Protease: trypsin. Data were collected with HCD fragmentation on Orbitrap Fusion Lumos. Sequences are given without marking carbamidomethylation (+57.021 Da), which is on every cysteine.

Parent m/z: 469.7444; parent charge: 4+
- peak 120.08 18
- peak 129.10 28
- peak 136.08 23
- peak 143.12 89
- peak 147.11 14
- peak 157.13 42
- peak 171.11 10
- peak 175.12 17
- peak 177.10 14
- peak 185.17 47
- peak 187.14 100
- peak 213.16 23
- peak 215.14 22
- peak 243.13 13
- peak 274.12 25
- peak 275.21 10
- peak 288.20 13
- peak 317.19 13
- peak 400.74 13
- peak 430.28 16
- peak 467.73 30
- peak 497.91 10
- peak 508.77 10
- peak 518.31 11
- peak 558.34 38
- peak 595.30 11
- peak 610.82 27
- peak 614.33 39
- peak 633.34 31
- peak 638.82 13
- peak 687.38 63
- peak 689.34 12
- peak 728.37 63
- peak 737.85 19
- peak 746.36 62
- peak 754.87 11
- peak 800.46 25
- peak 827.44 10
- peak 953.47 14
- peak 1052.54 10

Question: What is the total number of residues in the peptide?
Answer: 16 amino acid residues.

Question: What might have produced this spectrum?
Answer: GITINTSHVEYQTEKR (almost certain, 99%)

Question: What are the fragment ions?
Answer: imm Y 136.08, a_2 143.12, b_2 171.11, y_1 175.12, y_12 3+ 497.91, y_9 2+ 595.30, y_10 2+ 638.82, y_11 2+ 689.34, y_12-NH3 2+ 737.85, y_12 2+ 746.36, y_7 953.47, b_10 1052.54

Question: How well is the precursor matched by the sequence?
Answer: With a calculated m/z of 469.7444, the error comes to -0.1 ppm.

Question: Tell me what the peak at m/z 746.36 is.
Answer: m/z 746.36 represents y_12 2+, namely the last 12 residues (NTSHVEYQTEKR), charge 2+.

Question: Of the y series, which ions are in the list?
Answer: y1, y7, y9, y10, y11 and y12.